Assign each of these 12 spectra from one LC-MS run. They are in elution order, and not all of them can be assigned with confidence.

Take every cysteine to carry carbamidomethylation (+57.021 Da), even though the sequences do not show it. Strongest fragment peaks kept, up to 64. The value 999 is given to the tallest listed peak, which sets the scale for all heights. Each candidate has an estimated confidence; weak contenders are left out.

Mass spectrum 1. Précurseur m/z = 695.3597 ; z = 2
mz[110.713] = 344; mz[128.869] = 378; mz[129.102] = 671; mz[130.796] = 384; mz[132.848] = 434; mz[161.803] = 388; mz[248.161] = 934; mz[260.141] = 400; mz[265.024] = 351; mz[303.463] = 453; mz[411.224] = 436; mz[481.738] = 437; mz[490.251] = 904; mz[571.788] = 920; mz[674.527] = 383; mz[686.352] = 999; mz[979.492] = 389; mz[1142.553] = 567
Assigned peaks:
129.102,y1-H2O
248.161,y2
411.224,y3
481.738,b8-NH3²⁺
490.251,b8²⁺
571.788,b9²⁺
686.352,prec-H2O²⁺
979.492,b8
1142.553,b9
Best candidate: KIRDEHEAYTK
Confidence in the match: toss-up

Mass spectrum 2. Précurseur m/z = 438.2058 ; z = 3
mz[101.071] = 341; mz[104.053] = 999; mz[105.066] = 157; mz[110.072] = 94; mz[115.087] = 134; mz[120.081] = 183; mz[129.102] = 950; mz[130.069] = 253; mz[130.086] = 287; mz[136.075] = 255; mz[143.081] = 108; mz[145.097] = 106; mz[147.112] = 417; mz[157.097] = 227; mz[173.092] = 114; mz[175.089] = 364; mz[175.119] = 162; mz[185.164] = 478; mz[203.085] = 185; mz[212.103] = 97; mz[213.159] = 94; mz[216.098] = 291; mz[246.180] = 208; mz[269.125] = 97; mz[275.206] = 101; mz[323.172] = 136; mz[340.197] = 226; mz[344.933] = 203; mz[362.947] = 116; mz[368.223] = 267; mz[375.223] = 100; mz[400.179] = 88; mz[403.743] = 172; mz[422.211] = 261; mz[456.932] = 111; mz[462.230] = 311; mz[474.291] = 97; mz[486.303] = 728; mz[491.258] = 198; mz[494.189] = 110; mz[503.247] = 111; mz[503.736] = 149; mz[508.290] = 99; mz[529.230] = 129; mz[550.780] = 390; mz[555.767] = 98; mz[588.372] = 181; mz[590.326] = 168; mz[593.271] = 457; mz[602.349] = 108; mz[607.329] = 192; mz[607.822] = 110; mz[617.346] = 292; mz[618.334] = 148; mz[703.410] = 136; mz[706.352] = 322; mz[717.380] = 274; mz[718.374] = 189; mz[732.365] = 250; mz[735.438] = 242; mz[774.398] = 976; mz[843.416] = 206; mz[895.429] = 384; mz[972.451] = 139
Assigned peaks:
101.071,immonium Q
104.053,immonium M
129.102,y1-H2O
130.086,y1-NH3
136.075,immonium Y
147.112,y1
175.089,a2
203.085,b2
275.206,y2
340.197,int PNK
486.303,y4
494.189,int SQYD
503.247,y8-H2O²⁺
503.736,y8-NH3²⁺
555.767,y9²⁺
617.346,y5
732.365,y6
895.429,y7
Best candidate: MASQYDMPNKK
Confidence in the match: near certain
Further peaks fit a co-eluting peptide: VGDQVEVK [z=2] - b2 157.097, y2 246.180, y3 375.223, b4 400.179, y4 474.291, y5 602.349, y6 717.380, y7 774.398

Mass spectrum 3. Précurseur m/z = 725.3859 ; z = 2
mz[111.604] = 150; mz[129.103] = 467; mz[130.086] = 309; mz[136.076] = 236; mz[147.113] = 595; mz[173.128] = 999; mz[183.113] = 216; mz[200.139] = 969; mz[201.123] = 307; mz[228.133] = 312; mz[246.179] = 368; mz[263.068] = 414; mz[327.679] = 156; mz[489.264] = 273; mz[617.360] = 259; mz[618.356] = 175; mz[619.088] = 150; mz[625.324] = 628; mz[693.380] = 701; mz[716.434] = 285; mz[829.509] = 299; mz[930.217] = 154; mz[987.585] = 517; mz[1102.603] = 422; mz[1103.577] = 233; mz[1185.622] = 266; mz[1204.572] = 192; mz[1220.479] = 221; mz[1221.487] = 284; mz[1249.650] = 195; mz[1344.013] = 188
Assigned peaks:
129.103,y1-H2O
130.086,y1-NH3
147.113,y1
173.128,a2
183.113,b2-H2O
201.123,b2
246.179,y2
263.068,int M(+15.99)D
489.264,y4
617.360,y5
625.324,y11²⁺
693.380,prec-CH4SO²⁺
716.434,y6
829.509,y7
987.585,y9
1102.603,y10
1204.572,b11
1249.650,y11
Best candidate: SIM(+15.99)DGTIVKNEVK
Confidence in the match: near certain

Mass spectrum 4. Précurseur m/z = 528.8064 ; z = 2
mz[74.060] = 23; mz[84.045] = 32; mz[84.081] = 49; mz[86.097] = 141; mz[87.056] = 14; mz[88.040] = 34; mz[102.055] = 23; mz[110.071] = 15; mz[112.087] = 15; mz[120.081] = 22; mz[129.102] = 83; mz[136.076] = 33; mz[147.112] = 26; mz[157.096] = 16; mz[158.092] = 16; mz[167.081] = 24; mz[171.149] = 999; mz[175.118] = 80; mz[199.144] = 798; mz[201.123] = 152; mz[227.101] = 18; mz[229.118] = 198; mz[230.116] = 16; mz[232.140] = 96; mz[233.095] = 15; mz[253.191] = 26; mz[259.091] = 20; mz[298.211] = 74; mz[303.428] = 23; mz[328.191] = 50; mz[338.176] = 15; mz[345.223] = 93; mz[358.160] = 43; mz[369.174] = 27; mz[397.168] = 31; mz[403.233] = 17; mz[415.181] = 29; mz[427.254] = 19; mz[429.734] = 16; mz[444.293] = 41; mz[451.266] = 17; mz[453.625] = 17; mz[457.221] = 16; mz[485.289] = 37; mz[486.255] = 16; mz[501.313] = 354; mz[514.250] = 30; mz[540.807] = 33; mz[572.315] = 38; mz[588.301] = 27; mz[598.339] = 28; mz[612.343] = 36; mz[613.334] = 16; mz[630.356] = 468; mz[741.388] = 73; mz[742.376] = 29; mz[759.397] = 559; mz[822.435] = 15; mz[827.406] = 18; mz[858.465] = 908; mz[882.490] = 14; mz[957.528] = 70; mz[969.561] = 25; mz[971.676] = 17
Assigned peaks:
84.045,immonium E-H2O
86.097,immonium L/I
102.055,immonium E
112.087,immonium R-NH3
129.102,int GV-CO
157.096,int GV
158.092,y1-NH3
171.149,a2
175.118,y1
199.144,b2
201.123,int VE-CO
229.118,int VE
232.140,y2
259.091,int EE
298.211,b3
345.223,y3
358.160,int VEE
415.181,int VEEG
427.254,b4
429.734,y8²⁺
444.293,y4
501.313,y5
612.343,y6-H2O
613.334,y6-NH3
630.356,y6
741.388,y7-H2O
742.376,y7-NH3
759.397,y7
858.465,y8
882.490,b9
957.528,y9
Best candidate: VVVEEGVIGR
Confidence in the match: near certain

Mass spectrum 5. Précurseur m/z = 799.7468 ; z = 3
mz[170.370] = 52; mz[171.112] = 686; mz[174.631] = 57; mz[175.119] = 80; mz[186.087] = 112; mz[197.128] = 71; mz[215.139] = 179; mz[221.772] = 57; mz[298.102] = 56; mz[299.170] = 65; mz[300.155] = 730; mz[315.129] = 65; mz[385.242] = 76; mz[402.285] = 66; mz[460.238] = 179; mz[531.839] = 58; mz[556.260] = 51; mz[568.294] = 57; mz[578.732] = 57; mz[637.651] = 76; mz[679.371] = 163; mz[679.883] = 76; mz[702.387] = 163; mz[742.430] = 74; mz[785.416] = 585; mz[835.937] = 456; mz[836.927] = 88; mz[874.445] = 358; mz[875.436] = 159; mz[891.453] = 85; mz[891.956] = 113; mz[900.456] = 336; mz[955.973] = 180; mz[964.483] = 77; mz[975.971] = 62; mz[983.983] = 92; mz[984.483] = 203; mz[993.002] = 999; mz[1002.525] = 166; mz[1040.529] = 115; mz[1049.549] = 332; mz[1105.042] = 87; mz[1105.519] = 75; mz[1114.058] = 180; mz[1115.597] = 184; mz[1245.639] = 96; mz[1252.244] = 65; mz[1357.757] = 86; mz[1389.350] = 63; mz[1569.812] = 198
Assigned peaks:
171.112,b2
175.119,y1
186.087,int GQ
299.170,int IGQ
300.155,b3
315.129,int GQE
402.285,y3
568.294,int PDIEL
679.371,y12²⁺
702.387,y6
785.416,y14²⁺
835.937,y15²⁺
874.445,y8
891.453,y16-H2O²⁺
891.956,y16-NH3²⁺
900.456,y16²⁺
955.973,y17-NH3²⁺
964.483,y17²⁺
983.983,y18-H2O²⁺
984.483,y18-NH3²⁺
993.002,y18²⁺
1002.525,y9
1040.529,y19-H2O²⁺
1049.549,y19²⁺
1105.042,y20-H2O²⁺
1114.058,y20²⁺
1115.597,y10
1357.757,y12
1569.812,y14
Best candidate: AVEIGQETPDIELKGDNGEKVR
Confidence in the match: near certain

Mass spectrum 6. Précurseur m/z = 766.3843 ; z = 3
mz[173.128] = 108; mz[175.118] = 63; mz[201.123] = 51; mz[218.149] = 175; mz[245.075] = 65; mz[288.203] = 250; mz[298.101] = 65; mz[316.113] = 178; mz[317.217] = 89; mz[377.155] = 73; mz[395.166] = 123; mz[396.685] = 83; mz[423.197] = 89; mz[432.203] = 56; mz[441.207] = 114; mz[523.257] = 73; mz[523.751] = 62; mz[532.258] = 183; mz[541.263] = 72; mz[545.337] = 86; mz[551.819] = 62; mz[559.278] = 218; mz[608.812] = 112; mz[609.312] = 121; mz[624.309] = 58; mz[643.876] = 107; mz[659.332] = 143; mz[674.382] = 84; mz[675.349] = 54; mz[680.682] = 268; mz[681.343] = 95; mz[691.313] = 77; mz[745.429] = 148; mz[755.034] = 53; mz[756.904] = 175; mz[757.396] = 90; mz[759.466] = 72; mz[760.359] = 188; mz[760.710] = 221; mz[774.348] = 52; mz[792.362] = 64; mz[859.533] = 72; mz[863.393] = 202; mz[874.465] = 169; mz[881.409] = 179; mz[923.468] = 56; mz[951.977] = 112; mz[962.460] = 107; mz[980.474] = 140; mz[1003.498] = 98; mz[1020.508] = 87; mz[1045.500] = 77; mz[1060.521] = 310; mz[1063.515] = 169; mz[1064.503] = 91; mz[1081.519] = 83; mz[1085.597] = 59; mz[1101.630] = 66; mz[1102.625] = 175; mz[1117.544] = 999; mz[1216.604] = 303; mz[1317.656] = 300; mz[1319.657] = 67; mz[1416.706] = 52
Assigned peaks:
173.128,int SI-CO
175.118,y1
201.123,int SI
288.203,y2
298.101,int GEE-H2O
316.113,int GEE
377.155,b3-H2O
395.166,b3
396.685,b8-H2O²⁺
432.203,b9-H2O²⁺
441.207,b9²⁺
532.258,b11-H2O²⁺
541.263,b11²⁺
545.337,y4
559.278,y10²⁺
608.812,y11²⁺
609.312,y11²⁺ 13C
659.332,y12²⁺
674.382,y5
680.682,y20³⁺
691.313,b7-H2O
745.429,y6
760.710,prec-NH3³⁺
792.362,b8-H2O
863.393,b9-H2O
874.465,y7
881.409,b9
923.468,y18²⁺
951.977,y19²⁺
962.460,b10-H2O
980.474,b10
1003.498,y8
1020.508,y20²⁺
1060.521,y9
1063.515,b11-H2O
1064.503,b11-NH3
1081.519,b11
1117.544,y10
1216.604,y11
1317.656,y12
1416.706,y13
Best candidate: EQHGGSITAVTVGGEEAEKELR
Confidence in the match: near certain

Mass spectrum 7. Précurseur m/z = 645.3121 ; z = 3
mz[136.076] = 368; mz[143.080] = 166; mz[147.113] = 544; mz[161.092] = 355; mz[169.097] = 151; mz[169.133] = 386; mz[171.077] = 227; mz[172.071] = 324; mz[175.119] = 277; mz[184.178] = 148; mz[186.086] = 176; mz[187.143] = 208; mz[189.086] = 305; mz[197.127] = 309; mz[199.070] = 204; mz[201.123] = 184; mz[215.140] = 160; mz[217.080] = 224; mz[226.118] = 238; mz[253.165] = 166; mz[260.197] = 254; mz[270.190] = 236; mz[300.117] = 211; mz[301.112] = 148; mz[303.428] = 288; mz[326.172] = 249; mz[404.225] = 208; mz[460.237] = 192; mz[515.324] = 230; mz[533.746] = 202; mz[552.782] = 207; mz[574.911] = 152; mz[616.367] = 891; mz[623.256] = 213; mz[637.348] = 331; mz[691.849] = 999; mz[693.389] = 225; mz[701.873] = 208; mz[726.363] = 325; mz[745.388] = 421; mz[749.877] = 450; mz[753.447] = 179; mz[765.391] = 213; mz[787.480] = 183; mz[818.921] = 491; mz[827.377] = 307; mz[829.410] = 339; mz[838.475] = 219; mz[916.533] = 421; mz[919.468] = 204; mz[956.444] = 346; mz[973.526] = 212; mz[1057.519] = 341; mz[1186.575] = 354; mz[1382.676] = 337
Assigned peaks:
136.076,immonium Y
147.113,y1
161.092,a2
171.077,b2-H2O
189.086,b2
300.117,b3-H2O
326.172,int PVE
691.849,y11²⁺
765.391,y12²⁺
829.410,y6
1057.519,y8
1186.575,y9
1382.676,y11
Best candidate: TSESFPVEVEYYNKNK
Confidence in the match: very likely

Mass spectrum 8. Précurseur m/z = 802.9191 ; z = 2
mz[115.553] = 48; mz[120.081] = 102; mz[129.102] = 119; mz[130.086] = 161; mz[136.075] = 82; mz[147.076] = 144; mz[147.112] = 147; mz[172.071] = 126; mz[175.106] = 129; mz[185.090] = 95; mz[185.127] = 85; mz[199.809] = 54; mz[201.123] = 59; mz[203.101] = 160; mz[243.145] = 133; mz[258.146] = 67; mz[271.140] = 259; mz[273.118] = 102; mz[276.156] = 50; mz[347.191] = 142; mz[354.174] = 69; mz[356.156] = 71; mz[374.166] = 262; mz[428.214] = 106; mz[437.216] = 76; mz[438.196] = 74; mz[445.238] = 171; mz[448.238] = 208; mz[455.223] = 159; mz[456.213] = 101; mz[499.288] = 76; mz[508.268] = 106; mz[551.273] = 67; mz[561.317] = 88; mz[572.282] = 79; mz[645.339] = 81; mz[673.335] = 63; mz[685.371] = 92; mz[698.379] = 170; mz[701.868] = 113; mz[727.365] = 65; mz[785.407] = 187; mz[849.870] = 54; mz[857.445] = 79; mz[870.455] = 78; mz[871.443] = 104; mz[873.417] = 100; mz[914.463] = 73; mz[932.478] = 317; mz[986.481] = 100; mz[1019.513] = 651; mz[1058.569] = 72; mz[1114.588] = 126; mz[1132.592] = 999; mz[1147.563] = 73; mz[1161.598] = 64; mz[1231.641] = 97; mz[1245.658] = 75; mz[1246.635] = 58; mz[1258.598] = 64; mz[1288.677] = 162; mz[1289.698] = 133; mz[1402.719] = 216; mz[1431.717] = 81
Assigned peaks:
120.081,immonium F
129.102,y1-H2O
130.086,y1-NH3
147.112,y1
172.071,int NG
175.106,a2
185.090,b2-H2O
201.123,int LS
203.101,b2
258.146,y2-H2O
271.140,int NGV
273.118,int TNG
276.156,y2
347.191,y3
356.156,b4-H2O
374.166,b4
448.238,y4
455.223,b5-H2O
456.213,b5-NH3
561.317,y5
673.335,b7
698.379,y6
701.868,y13²⁺
785.407,y7
914.463,y8-H2O
932.478,y8
1019.513,y9
1114.588,y10-H2O
1132.592,y10
1231.641,y11
1288.677,y12
1402.719,y13
Best candidate: TTNGVLSFSHLTAEK
Confidence in the match: near certain

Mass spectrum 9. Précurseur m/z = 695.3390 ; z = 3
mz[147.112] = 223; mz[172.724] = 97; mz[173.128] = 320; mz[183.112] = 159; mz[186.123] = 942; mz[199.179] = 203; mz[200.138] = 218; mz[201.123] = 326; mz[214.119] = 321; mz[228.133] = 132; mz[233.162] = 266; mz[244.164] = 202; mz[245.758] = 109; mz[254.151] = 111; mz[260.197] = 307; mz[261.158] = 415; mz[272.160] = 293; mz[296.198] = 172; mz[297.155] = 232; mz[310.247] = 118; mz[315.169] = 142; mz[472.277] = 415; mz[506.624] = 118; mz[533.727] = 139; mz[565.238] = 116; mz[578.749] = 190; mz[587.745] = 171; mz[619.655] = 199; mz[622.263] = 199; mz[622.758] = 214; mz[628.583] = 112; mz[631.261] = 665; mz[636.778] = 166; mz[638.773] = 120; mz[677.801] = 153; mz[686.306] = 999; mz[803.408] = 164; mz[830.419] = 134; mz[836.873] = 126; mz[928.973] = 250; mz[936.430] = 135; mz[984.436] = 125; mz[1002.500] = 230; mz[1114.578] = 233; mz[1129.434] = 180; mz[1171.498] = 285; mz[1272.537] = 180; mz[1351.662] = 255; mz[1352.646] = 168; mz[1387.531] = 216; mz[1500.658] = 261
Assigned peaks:
147.112,y1
186.123,a2
214.119,b2
228.133,y4-NH3²⁺
254.151,int TVA-H2O
260.197,y2
272.160,int TVA
297.155,b3-H2O
315.169,b3
472.277,y4
636.778,y11²⁺
936.430,y8-H2O
1171.498,y10
1272.537,y11
1500.658,y13
Best candidate: NVTVAVLDTGCDTEHPDLK
Confidence in the match: very likely

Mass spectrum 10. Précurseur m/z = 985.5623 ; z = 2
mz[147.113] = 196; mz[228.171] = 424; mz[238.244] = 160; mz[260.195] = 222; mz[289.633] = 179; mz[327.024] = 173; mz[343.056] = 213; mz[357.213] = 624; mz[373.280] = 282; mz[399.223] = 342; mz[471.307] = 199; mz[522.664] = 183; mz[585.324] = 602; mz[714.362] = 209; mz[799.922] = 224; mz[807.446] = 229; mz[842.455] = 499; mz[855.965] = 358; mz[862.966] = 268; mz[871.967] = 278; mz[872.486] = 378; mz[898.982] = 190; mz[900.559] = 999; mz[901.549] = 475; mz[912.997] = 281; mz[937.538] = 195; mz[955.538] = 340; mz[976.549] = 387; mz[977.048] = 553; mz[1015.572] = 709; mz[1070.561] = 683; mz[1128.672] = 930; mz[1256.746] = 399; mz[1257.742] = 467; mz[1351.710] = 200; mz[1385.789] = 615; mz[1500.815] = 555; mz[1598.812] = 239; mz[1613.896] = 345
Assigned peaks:
147.113,y1
228.171,b2
260.195,y2
357.213,b3
373.280,y3
585.324,b5
714.362,b6
807.446,y14²⁺
842.455,b7
855.965,b15²⁺
862.966,y15-H2O²⁺
871.967,y15²⁺
900.559,y8
937.538,b8-H2O
955.538,b8
976.549,prec-H2O²⁺
977.048,prec-NH3²⁺
1015.572,y9
1070.561,b9
1128.672,y10
1256.746,y11
1257.742,y11 13C
1351.710,b12-NH3
1385.789,y12
1500.815,y13
1613.896,y14
Best candidate: VKEIDEKLDGQLTQLLK
Confidence in the match: near certain

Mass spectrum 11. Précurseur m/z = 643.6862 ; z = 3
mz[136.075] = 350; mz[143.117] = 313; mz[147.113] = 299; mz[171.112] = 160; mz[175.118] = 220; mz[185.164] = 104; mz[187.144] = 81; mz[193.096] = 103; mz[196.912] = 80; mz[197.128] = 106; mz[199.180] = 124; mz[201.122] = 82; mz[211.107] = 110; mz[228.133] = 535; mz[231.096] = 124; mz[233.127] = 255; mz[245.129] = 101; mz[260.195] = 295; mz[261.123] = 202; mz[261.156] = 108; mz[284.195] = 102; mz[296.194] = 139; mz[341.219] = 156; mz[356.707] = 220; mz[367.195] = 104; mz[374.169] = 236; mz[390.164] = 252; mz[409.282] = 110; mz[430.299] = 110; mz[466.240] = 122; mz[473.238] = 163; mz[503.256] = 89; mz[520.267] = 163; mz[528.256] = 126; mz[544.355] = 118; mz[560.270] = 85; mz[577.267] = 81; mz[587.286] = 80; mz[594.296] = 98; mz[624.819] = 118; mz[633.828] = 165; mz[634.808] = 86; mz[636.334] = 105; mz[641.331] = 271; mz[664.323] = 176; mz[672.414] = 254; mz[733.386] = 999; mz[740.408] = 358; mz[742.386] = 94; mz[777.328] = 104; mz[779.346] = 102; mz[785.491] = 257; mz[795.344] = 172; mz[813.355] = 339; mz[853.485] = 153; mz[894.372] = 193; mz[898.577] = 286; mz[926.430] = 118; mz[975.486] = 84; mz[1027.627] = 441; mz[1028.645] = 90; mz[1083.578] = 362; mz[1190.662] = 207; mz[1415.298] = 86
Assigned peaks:
147.113,y1
261.156,y2
341.219,int QIV
367.195,y6²⁺
374.169,int PFE
473.238,int PFEV
528.256,b5
636.334,y5
641.331,b6
733.386,y6
740.408,b7
853.485,b8
1083.578,b10
Best candidate: GGREQIVITEIPFEVNK
Confidence in the match: near certain

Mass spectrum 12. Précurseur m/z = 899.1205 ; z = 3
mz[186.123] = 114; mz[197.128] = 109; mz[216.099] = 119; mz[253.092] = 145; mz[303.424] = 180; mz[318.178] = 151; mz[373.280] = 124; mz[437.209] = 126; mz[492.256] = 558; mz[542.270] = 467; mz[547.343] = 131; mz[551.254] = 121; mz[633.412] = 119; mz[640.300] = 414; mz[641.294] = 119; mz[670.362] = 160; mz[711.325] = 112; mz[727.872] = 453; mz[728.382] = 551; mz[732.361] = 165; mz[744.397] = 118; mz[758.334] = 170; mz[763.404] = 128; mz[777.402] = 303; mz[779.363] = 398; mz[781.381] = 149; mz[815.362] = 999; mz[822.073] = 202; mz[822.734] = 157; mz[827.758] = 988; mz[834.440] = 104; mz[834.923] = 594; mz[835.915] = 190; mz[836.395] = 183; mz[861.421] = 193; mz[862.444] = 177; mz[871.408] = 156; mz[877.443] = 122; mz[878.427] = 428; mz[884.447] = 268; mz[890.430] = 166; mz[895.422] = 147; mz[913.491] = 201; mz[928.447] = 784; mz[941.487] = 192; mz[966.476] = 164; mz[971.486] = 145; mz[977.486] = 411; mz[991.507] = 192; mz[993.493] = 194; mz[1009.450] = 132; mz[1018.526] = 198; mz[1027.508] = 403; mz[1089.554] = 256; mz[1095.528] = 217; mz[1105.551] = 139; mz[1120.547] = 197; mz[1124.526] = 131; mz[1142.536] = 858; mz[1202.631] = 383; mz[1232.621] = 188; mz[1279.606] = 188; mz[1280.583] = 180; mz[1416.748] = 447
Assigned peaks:
253.092,int HD
437.209,int DALH
542.270,y4
640.300,y11²⁺
732.361,y13²⁺
744.397,b6
758.334,y6
777.402,b13²⁺
781.381,y14-NH3²⁺
815.362,y7
834.923,b14²⁺
871.408,y15²⁺
884.447,b15²⁺
928.447,y8
1027.508,y9
1124.526,y10-H2O
1142.536,y10
1232.621,b10
1279.606,y11
1416.748,b12
Best candidate: VDPYLRPLYDALHDVLGTDHTER
Confidence in the match: very likely

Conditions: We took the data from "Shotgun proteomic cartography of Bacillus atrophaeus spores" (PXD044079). Sample organism: Bacillus atrophaeus ATCC 9372. Conditions of this sample: strain: ATCC 9372; material: spores; extract: SDS-PAGE single band, trypsin digest. Digestion was done with trypsin. These spectra were measured on Q Exactive HF.